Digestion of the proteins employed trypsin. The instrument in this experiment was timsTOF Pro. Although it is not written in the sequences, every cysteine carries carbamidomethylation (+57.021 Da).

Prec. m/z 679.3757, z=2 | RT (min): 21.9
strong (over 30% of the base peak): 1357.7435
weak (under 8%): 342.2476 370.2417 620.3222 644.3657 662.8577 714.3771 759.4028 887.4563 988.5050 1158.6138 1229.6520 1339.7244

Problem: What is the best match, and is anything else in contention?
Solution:
  KAGLTQDQLVER - confident, 99%

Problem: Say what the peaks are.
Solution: 342.2476 -> a4, 370.2417 -> b4, 644.3657 -> y5, 714.3771 -> b7, 759.4028 -> y6, 887.4563 -> y7, 988.5050 -> y8, 1158.6138 -> y10, 1229.6520 -> y11, 1357.7435 -> precursor

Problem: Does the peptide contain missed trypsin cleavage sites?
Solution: Missed after K1; count 1.

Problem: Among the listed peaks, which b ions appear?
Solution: b4 and b7.